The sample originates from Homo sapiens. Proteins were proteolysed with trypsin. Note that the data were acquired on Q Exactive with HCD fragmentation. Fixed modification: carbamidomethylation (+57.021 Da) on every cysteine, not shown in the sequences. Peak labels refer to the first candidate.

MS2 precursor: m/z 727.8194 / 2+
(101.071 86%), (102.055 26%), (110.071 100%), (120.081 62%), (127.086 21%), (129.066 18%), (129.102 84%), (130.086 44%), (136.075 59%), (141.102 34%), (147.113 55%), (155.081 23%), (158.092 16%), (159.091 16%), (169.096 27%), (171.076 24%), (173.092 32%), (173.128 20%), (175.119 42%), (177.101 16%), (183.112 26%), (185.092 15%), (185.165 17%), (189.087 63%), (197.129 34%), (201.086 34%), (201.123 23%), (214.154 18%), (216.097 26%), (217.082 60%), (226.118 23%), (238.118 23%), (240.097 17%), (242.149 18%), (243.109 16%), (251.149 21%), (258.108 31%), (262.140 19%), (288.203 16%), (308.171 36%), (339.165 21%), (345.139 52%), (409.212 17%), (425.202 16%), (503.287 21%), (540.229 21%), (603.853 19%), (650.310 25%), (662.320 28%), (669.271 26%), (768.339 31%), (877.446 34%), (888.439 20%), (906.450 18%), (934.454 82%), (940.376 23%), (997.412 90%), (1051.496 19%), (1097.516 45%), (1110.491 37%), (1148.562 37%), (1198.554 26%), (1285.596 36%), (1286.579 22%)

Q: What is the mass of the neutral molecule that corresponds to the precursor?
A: 1453.624 Da, i.e. (m/z − 1.00728) × 2.

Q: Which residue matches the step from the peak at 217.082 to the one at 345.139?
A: Here the gap is 128.057, a match for glutamine (Q) with its residue mass of 128.059.

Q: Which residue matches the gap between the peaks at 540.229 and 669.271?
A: Subtraction gives 129.042, which matches the residue mass of glutamate (E) (129.043).

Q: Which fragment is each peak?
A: 147.113 is y1 +K, 262.140 is y2 +D, 425.202 is y3 +Y, 540.229 is y4 +S[+27.9949], 669.271 is y5 +E, 768.339 is y6 +V, 997.412 is y9 +GGD, 1110.491 is y10 +L, 217.082 is b2 +SE, 345.139 is b3 +Q, 129.102 is y1-H2O, 130.086 is y1-NH3, 189.087 is a2, 101.071 is imm. Q, 102.055 is imm. E, 136.075 is imm. Y

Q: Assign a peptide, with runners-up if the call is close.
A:
* SEQLGGDVES[+27.9949]YDK (high)